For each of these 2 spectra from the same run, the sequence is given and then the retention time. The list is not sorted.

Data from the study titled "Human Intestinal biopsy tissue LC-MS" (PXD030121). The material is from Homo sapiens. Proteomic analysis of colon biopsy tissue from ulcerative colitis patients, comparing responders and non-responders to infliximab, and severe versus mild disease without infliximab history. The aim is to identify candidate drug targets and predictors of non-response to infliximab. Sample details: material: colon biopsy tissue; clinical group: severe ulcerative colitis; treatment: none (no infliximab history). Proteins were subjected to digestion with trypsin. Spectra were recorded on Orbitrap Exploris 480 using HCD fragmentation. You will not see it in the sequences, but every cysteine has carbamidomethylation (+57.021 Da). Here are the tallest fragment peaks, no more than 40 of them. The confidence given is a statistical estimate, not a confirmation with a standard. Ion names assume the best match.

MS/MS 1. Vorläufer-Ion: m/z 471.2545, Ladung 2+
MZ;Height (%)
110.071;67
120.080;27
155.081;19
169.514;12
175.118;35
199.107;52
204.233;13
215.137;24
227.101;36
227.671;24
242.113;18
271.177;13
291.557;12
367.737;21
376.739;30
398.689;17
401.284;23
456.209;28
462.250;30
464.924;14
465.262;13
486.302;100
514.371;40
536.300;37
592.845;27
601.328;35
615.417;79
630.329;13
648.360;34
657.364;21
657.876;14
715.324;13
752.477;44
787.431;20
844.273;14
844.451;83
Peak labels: 175.12 = y1, 486.30 = y4, 601.33 = y5, 787.43 = y7, 844.45 = y8, 155.08 = b2, 242.11 = b3, 456.21 = b5, 462.25 = prec-H2O++
Proposed sequence: PGSVDPLTR
How sure: very high, 99%
RT (min): 69.5

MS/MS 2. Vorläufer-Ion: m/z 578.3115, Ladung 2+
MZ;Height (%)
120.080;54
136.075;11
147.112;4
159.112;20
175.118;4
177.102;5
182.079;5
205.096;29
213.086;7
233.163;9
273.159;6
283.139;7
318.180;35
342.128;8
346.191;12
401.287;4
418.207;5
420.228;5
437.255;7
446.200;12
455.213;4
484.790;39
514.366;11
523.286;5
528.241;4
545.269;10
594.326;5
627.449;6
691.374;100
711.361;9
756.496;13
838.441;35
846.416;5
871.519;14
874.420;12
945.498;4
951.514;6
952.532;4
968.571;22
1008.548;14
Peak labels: 147.11 = y1, 523.29 = y4, 594.33 = y5, 691.37 = y6, 346.19 = y6++, 838.44 = y7, 1008.55 = y9, 205.10 = b2, 318.18 = b3, 177.10 = a2, 283.14 = int. PAN, 446.20 = int. PANY, 545.27 = int. PANYV, 120.08 = Imm-F, 136.08 = Imm-Y
Proposed sequence: FGLFPANYVK
How sure: very high, 99%
RT (min): 67.5